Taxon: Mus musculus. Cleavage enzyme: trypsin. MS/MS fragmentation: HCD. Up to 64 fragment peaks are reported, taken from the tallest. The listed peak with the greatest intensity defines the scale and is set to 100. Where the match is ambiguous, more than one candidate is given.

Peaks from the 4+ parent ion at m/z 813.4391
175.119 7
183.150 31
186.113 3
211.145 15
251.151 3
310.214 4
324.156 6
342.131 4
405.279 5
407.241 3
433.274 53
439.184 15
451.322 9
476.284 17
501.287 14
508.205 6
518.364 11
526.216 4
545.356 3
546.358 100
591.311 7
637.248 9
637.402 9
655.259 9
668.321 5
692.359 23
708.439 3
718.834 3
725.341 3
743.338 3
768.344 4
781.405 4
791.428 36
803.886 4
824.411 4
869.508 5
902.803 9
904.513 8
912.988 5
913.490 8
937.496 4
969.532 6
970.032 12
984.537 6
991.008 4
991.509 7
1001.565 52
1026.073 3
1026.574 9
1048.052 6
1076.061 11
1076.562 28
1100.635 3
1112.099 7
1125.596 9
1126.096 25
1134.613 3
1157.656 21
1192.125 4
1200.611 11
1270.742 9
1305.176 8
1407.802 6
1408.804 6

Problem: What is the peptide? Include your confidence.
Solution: (tmtpro)-QIPPEDSEIITNMAHLGVPIVTDSTLR, 99%

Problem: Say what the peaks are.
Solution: 546.358 b2, 433.274 b1, 1001.565 y9, 791.428 y7, 183.150 internal IP-CO, 1076.562 b17 2+ 13C, 692.359 y6, 1157.656 y11, 476.284 y4, 211.145 internal IP, 439.184 internal PPED, 501.287 y9 2+, 970.032 y18 2+ 13C, 1076.061 b17 2+, 518.364 a2, 1200.611 b8, 1125.596 b18 2+, 655.259 internal PPEDSE, 1270.742 y12, 913.490 y17 2+ 13C, 904.513 y8, 175.119 y1, 991.509 b15 2+ 13C, 591.311 y5, 984.537 b6, 1408.804 y13 13C, 324.156 internal PPE, 1407.802 y13, 969.532 y18 2+, 869.508 b5, 912.988 y17 2+, 405.279 a1, 526.216 internal PPEDS, 991.008 b15 2+, 310.214 internal VPI, 342.131 internal PED, 1026.073 y19 2+, 251.151 internal HL, 1100.635 y10, 407.241 internal HLGV

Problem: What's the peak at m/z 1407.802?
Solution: m/z: 1407.802 | Ion: y13 | Description: the last 13 residues (HLGVPIVTDSTLR), charge 1+

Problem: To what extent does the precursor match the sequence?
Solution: Referenced to the computed m/z of 813.4383, the error is +1.0 ppm.